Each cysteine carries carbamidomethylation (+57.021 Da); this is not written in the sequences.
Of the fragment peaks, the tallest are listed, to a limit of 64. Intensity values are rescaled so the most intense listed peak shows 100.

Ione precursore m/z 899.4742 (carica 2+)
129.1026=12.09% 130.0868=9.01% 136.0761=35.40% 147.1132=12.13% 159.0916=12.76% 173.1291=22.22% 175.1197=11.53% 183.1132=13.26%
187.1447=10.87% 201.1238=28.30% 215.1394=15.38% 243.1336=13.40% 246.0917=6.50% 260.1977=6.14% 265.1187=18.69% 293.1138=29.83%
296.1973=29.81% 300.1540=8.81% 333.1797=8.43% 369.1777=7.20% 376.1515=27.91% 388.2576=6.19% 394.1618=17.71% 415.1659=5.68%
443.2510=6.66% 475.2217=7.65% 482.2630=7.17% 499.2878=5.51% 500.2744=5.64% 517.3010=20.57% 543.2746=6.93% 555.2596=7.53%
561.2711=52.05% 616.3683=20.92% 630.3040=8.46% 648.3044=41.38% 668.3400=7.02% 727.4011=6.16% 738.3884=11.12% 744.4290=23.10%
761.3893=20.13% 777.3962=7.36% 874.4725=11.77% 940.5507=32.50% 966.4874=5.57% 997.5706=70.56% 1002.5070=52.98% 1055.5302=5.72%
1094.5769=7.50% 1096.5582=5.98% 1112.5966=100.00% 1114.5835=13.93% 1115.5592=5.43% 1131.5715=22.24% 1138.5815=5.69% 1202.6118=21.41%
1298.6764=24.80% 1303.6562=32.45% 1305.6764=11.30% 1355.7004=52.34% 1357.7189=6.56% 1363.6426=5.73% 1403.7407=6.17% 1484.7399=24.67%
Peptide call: VTIEGWN(+0.98)GPVQVEQIK, 0.99
Chemical formula: C81H128N20O26; Calculated mass: 1796.9309 Da; Precursor mass error: +1.7 ppm; Intensity explained: 53%; Cleavages seen: 13 of 15; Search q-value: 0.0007; From protein: Uracil phosphoribosyltransferase (upp, A0A7H8UEF9); Position in protein: 52-67; Organism: Enterobacter cloacae; Precursor neutral mass: 1796.934 Da; Order not fixed by the main ion series: V1-T2, P9-V10
Marked peaks: 147.1132 y1 +K, 260.1977 y2 +I, 388.2576 y3 +Q, 517.3010 y4 +E, 616.3683 y5 +V, 744.4290 y6 +Q, 940.5507 y8 +PV, 997.5706 y9 +G, 499.2878 y9++, 1112.5966 y10 +N(+0.98), 1298.6764 y11 +W, 1355.7004 y12 +G, 1484.7399 y13 +E, 201.1238 b2 +VT, 443.2510 b4 +IE, 500.2744 b5 +G, 129.1026 y1-H2O, 130.0868 y1-NH3, 727.4011 y6-NH3, 183.1132 b2-H2O, 296.1973 b3-H2O, 482.2630 b5-H2O, 668.3400 b6-H2O, 173.1291 a2, 187.1447 int. TI-CO, 215.1394 int. TI, 243.1336 int. IE, 300.1540 int. IEG, 369.1777 int. N(+0.98)GPV, 159.0916 immonium W

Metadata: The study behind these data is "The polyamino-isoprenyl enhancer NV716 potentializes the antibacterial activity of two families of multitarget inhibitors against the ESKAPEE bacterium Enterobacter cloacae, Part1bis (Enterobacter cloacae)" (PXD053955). The specimen is from Enterobacter cloacae. The protease here was trypsin. The peptides were measured on Q Exactive Plus. Peaks come from MaxQuant's processed lists, in which most multiply charged fragments are given as 1+.